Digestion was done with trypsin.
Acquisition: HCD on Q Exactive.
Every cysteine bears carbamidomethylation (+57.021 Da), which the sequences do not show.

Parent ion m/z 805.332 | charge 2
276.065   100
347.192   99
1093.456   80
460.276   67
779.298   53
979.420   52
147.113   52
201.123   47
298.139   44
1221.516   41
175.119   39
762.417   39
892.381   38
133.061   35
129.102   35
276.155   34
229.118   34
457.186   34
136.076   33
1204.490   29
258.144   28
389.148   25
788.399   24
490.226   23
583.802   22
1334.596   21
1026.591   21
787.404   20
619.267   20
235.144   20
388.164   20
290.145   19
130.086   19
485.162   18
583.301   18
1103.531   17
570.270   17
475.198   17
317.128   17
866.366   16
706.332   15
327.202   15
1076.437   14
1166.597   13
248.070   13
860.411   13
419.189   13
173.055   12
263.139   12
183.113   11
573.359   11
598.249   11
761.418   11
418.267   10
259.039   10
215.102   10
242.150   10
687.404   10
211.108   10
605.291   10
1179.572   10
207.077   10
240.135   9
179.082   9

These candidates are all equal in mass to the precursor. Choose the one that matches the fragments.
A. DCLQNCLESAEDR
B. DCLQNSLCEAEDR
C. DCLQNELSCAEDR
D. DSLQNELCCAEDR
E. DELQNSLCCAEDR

(B)
How many b and y ions does each candidate match? 10 for A, 13 for B, 10 for C, 4 for D and 4 for E.

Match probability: 99%
Fragment assignments:
y1 175.119
y2 290.145
y3 419.189
y4 490.226
y5 619.267
y6 779.298
y7 892.381
y8 979.420
y9 1093.456
y10 1221.516
y11 1334.596
b2 276.065
b3 389.148
y9-NH3 1076.437
y10-NH3 1204.490
a2 248.070
int. NSLC 475.198